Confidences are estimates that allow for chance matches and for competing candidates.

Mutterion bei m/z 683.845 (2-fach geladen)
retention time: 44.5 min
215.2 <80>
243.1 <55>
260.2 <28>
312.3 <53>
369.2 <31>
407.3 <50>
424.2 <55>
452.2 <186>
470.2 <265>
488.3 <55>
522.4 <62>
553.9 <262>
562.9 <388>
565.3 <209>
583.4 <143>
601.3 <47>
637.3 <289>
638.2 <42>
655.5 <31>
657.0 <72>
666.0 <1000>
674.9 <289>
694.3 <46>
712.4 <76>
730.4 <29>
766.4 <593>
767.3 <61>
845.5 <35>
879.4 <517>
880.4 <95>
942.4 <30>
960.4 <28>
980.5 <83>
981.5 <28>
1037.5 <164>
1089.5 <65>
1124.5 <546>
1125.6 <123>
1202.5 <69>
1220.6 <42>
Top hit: EISGTLEDDFLK
Confidence: very high
Molecular formula: C60H95N13O23
Theoretical neutral mass: 1365.6664 Da
Explained intensity: 73%
Observed mass: 1365.675 Da
Order not shown by the fragments: E1-I2, L11-K12
Ion assignments: y_2+ 260.2; y_3+ 407.3; y_4+ 522.4; y_5+ 637.3; y_6+ 766.4; y_7+ 879.4; y_8+ 980.5; y_9+ 1037.5; y_10+ 1124.5; y_10++ 562.9; b_5+ 488.3; b_6+ 601.3; b_7+ 730.4; b_8+ 845.5; b_9+ 960.4; y_10-H2O++ 553.9; b_3-H2O+ 312.3; b_4-H2O+ 369.2; b_5-H2O+ 470.2; b_6-H2O+ 583.4; b_7-H2O+ 712.4; b_9-H2O+ 942.4; b_10-H2O+ 1089.5; b_11-H2O+ 1202.5; a_2+ 215.2; precursor-H2O++ 674.9; y_5+ isotope 638.2; y_6+ isotope 767.3; y_7+ isotope 880.4; y_8+ isotope 981.5; y_10+ isotope 1125.6

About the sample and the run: Conditions of this sample: run type: standard; material: synthetic tryptic peptide pool. Spectra were acquired by CID fragmentation; the instrument was Orbitrap Fusion ETD. Fragment tolerance: 0.5 m/z. These are synthetic peptides, not a digest.